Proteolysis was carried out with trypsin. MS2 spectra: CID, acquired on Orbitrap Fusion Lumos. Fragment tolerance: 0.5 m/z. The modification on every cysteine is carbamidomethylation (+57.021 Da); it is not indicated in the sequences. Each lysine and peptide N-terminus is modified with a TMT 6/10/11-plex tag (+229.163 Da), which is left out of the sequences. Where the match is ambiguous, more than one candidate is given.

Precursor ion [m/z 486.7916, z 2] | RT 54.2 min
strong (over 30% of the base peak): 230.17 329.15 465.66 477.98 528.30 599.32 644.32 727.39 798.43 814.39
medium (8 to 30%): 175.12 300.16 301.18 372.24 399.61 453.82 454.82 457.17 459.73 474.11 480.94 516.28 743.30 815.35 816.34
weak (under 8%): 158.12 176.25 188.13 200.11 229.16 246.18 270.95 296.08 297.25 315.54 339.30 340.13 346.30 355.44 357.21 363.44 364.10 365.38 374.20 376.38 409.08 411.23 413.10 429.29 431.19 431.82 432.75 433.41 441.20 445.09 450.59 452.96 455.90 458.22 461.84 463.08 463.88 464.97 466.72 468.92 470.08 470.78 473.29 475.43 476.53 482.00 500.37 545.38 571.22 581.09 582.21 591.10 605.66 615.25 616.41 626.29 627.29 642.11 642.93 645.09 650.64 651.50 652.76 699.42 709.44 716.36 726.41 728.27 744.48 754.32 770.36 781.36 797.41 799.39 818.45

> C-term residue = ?
Arginine (R)

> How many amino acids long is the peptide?
Its length is 7 residues.

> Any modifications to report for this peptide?
No.

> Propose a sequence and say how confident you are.
VQAAQAR
Probability: 99%

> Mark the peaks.
175.12: y1; 301.18: a1; 329.15: b1; 374.20: y3; 429.29: a2; 457.17: b2; 458.22: b2+i; 477.98: prec-H2O^2; 500.37: a3; 516.28: y5; 528.30: b3; 599.32: b4; 644.32: y6; 699.42: a5; 727.39: b5; 728.27: b5+i; 781.36: b6-NH3; 798.43: b6; 799.39: b6+i

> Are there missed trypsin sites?
None were missed.

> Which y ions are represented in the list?
y1, y3, y5 and y6.

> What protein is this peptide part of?
Apolipoprotein E (Apoe, P02650), residues 107 to 113; it is shared, with other genes numbering 1.